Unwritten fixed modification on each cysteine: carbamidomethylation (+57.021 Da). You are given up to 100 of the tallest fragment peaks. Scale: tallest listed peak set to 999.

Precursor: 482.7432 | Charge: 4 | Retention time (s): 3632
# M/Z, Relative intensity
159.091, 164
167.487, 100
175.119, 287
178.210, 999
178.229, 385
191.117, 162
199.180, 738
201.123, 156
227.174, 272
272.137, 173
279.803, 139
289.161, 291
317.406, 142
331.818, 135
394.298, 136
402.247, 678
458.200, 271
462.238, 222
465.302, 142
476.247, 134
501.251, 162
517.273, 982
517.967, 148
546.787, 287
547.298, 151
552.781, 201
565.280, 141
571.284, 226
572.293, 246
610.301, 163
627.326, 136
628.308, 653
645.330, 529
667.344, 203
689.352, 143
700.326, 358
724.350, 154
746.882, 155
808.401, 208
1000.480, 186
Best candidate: KADFSTK(+114.04)DIYQDLNR
Conf.: 0.70
Not ruled out: K(+114.04)ADFSTKDIYQDLNR (0.30)
The site of the modification is ambiguous.
From protein: DNA mismatch repair protein Msh2 (MSH2, P43246)
Observed mass: 1926.944 Da
Peak labels, assuming the first: y4 = 517.273, y3 = 402.247, y5-NH3 = 628.308, y5 = 645.330, y2 = 289.161, y1 = 175.119, b4 = 462.238, y6 = 808.401, y2-NH3 = 272.137, y5-H2O = 627.326

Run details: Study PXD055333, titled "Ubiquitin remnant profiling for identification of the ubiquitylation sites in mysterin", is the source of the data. Organism(s): Homo sapiens. Sample details: strain: HEK293T; material: cells; genotype: mysterin RING finger mutant (H4014N) overexpression; extract: K-ε-GG ubiquitin remnant peptide enrichment. Cleaved with trypsin. MS2 spectra: HCD, acquired on Orbitrap Fusion Lumos.